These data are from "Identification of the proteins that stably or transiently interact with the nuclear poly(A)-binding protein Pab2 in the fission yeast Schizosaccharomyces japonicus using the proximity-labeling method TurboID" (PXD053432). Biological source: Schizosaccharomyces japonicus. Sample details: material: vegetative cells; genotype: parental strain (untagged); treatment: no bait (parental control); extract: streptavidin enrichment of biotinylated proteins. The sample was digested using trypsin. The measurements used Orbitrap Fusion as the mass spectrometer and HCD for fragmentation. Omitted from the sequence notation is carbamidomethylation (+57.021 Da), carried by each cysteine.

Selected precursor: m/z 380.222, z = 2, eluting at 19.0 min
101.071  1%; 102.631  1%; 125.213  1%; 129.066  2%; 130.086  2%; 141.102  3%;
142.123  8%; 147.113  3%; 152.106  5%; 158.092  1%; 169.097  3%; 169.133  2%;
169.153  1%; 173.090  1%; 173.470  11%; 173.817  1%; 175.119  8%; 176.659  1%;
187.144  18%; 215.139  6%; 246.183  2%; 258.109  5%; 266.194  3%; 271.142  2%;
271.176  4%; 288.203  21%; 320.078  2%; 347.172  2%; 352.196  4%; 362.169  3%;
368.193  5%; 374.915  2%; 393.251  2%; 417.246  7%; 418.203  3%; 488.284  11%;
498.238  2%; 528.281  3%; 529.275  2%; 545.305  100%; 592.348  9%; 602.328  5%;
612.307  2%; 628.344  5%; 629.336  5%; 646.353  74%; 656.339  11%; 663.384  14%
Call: LTGAELR
Reliability: 99%
Modifications: none | Backbone bonds with an ion: 6 of 6 | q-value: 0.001 | Protein's organism: Schizosaccharomyces japonicus | Measured neutral mass: 758.429 Da
Fragment matches: 175.119 y1, 288.203 y2, 417.246 y3, 488.284 y4, 545.305 y5, 646.353 y6, 215.139 b2, 158.092 y1-NH3, 271.176 y2-NH3, 528.281 y5-NH3, 628.344 y6-H2O, 187.144 a2, 101.071 internal GA-CO, 129.066 internal GA, 258.109 internal GAE